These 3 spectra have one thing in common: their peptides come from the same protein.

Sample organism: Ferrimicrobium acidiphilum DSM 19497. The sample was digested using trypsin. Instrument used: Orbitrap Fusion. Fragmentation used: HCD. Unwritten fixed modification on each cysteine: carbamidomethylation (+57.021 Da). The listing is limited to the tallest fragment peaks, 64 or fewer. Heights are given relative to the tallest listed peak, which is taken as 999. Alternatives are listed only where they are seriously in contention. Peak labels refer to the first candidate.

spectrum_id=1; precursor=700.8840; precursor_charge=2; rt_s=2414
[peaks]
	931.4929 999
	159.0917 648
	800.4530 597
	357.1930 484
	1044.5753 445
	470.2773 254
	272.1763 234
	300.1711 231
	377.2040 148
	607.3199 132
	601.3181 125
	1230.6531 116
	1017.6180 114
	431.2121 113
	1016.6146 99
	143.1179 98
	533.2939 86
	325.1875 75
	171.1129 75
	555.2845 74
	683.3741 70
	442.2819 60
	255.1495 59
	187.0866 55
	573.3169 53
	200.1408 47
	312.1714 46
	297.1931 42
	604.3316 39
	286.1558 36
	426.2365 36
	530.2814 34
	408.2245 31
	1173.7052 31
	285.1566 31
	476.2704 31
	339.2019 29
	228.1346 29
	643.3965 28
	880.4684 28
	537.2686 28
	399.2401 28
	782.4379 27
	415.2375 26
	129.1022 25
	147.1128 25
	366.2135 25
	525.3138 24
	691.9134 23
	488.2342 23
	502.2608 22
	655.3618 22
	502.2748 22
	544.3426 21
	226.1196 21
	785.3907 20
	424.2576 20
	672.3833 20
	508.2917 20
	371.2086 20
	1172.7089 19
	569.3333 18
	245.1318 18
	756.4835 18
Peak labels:
ion	m/z
y1	147.1128
y3	377.2040
y4	476.2704
y5	533.2939
y6	604.3316
y8	800.4530
y9	931.4929
y10	1044.5753
y11	1230.6531
b2	171.1129
b3	357.1930
b4	470.2773
b5	601.3181
y1-H2O	129.1022
y7-H2O	683.3741
y8-H2O	782.4379
y11-NH3²⁺	607.3199
a2	143.1179
a4	442.2819
int(PAG)	226.1196
int(LM)	245.1318
int(WL-CO)	272.1763
int(VW)	286.1558
int(WL)	300.1711
int(VPAG)	325.1875
int(VWL)	399.2401
int(PAGVT)	426.2365
int(WLM)	431.2121
int(VWLM)	530.2814
imm. W	159.0917
Leading candidate: AVWLMVPAGVTEK (99%)
Probably mixed in: QVGVPYIVVALNK [z=2] - b2 228.1346, b3 285.1566, y5 544.3426, y9 1016.6146, y11 1172.7089

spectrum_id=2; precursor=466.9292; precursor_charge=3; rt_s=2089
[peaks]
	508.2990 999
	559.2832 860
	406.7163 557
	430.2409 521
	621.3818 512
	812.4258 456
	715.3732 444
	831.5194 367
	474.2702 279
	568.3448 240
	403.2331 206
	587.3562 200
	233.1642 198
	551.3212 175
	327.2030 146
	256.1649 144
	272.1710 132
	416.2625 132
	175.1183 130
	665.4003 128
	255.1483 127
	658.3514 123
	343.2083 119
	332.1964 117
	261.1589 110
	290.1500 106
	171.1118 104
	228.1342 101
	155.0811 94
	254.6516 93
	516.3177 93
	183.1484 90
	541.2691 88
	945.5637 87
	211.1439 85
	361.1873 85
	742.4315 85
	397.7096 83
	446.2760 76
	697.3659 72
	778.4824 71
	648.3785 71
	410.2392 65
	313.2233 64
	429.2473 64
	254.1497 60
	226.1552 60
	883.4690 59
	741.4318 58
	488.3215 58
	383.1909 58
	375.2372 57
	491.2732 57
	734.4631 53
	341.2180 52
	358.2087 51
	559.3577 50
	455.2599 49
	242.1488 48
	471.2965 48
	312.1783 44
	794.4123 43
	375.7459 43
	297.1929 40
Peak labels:
ion	m/z
y1	175.1183
y2	272.1710
y3	343.2083
y4	430.2409
y5	559.2832
y6	658.3514
y7	715.3732
y8	812.4258
y8²⁺	406.7163
y9	883.4690
b2	261.1589
b3	332.1964
b4	403.2331
b5	516.3177
b6	587.3562
b8	741.4318
y2-NH3	255.1483
y5-H2O	541.2691
y7-H2O	697.3659
y8-H2O	794.4123
y8-H2O²⁺	397.7096
a2	233.1642
a4	375.2372
a5	488.3215
a6	559.3577
int(PG)	155.0811
int(PGV)	254.1497
int(AAL)	256.1649
int(FAA)	290.1500
int(AALA)	327.2030
int(PGVE)	383.1909
Leading candidate: IFAALAPGVESAPR (99%)
Probably mixed in: IGAVLNPIIPVHR [z=3] - b2 171.1118, b3 242.1488, y2 312.1783, b4 341.2180, y4 508.2990, b6 568.3448, y5 621.3818, b7 665.4003, y6 734.4631, b8 778.4824, y7 831.5194, y8 945.5637

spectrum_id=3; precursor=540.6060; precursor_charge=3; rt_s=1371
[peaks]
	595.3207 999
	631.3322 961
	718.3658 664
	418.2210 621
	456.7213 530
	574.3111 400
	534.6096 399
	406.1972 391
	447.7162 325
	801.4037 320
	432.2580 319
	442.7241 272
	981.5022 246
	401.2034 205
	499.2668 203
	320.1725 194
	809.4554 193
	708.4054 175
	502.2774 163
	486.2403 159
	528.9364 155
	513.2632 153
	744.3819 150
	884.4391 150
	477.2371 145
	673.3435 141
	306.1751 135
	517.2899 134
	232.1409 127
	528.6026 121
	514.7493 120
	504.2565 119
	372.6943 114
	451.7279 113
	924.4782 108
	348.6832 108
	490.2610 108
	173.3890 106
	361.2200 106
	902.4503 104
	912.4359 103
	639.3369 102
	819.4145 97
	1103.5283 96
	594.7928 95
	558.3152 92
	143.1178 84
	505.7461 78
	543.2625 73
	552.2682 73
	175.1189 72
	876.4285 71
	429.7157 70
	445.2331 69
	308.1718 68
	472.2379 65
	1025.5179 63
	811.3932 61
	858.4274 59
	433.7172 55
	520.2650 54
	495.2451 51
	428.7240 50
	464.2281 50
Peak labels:
ion	m/z
y1	175.1189
y2	232.1409
y3	418.2210
y4	517.2899
y5	574.3111
y6	631.3322
y7	718.3658
y8	819.4145
y9	876.4285
b3	308.1718
b4	445.2331
b5	558.3152
b6	673.3435
b7	744.3819
b7²⁺	372.6943
b8	801.4037
b8²⁺	401.2034
b9	902.4503
b9²⁺	451.7279
b10²⁺	495.2451
b12	1103.5283
b12²⁺	552.2682
y9-H2O	858.4274
y9-H2O²⁺	429.7157
b9-H2O	884.4391
b9-H2O²⁺	442.7241
b10-H2O²⁺	486.2403
b11-H2O²⁺	514.7493
b12-H2O²⁺	543.2625
a2	143.1178
precursor-H2O³⁺	534.6096
Leading candidate: GIHHLDAGTSGGVWGR (99%)
Probably mixed in: RPTFHGDTIYAVSR [z=3] - y3 361.2200, y4 432.2580, b4 502.2774, y5 595.3207, b5 639.3369, y6 708.4054, y7 809.4554, b8 912.4359, y8 924.4782, y9 981.5022, b9 1025.5179

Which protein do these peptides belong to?
6-phosphogluconate dehydrogenase, NADP(+)-dependent, decarboxylating (gndA, A0A0D8FRN7).

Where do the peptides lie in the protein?
AVWLMVPAGVTEK (62-74), GIHHLDAGTSGGVWGR (111-126), IFAALAPGVESAPR (147-160).

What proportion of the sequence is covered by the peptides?
43 of 337 amino acid residues (13%).